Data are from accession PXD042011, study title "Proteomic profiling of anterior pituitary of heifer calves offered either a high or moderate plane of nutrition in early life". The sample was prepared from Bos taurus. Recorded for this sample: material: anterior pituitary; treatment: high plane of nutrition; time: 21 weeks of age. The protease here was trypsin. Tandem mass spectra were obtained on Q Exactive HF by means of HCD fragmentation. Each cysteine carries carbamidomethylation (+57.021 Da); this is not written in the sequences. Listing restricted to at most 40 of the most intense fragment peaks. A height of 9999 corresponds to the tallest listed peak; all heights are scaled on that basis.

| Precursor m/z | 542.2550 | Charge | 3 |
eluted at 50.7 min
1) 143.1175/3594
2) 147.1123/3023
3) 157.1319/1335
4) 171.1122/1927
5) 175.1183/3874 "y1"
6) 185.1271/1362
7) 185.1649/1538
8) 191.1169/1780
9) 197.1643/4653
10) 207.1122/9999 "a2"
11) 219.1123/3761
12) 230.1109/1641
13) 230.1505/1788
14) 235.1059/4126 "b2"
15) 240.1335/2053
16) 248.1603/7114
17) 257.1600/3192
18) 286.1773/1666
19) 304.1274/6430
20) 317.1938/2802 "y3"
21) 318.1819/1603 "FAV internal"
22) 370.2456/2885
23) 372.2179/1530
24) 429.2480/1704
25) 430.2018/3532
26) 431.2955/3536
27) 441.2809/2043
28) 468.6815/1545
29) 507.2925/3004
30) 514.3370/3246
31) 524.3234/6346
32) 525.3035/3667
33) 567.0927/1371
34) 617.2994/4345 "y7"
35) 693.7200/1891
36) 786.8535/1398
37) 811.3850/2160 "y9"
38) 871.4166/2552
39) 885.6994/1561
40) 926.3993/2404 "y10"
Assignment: AYFAVFDGHGGADAAR
Confidence in the match: 0.90
Other possibilities: -
Modified residues: none
Formula: C73H101N21O22
Calculated monoisotopic mass: 1623.7430 Da
Precursor mass error: +0.1 ppm
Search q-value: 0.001
Protein's organism: Bos taurus
Stretches of unproven order: A1-Y2, F3-F6, G8-H9, G10-D13